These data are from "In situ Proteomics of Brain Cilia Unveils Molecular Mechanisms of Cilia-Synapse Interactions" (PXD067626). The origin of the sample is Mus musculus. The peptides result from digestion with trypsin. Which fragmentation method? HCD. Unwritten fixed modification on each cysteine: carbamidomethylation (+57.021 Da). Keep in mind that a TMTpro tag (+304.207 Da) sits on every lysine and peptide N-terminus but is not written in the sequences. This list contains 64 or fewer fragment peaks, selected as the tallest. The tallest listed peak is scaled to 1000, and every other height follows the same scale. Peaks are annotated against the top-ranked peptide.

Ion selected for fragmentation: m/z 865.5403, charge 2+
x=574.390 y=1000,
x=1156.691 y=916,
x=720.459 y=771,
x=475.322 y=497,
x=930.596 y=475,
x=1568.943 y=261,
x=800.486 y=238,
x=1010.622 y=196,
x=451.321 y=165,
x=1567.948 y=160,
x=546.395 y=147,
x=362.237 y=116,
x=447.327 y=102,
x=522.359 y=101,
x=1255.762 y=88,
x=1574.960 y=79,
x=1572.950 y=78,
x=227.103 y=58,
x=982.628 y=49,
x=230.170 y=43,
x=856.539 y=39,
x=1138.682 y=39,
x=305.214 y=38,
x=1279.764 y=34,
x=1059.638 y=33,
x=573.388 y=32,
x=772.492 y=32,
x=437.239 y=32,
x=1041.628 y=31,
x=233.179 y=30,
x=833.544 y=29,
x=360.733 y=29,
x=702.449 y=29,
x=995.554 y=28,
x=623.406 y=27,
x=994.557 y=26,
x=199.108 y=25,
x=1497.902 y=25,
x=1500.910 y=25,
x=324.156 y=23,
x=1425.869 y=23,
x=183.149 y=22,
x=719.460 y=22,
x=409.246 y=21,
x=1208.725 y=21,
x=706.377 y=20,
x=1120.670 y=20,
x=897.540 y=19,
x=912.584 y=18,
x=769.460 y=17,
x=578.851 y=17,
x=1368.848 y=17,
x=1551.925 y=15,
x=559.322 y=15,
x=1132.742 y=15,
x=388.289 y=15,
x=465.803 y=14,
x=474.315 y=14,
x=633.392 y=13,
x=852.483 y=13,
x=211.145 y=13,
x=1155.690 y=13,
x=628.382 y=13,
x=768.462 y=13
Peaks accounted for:
mz,ion
451.321,y1 +K
522.359,y2 +A
623.406,y3 +T
720.459,y4 +P
833.544,y5 +L
930.596,y6 +P
465.803,y6++
1059.638,y7 +E
1156.691,y8 +P
578.851,y8++
1255.762,y9 +V
628.382,y9++
1368.848,y10 +L
362.237,b1 +G
475.322,b2 +L
574.390,b3 +V
800.486,b5 +PE
897.540,b6 +P
1010.622,b7 +L
1208.725,b9 +PT
1279.764,b10 +A
702.449,y4-H2O
912.584,y6-H2O
1041.628,y7-H2O
1138.682,y8-H2O
447.327,a2
546.395,a3
772.492,a5
982.628,a7
856.539,p-H2O++
183.149,internal PL-CO
199.108,internal PT
211.145,internal PL
227.103,internal PE
324.156,internal PEP
409.246,internal PLPT
437.239,internal PEPL
305.214,cleaved tag
Shortlist: {"GLVPEPLPTAK": "99%"}
Elemental formula: C68[13C]14H138N14[15N]4O21; Mass error: +1.5 ppm; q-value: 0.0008; Measured neutral mass: 1729.066 Da; Residues whose order the peaks leave open: none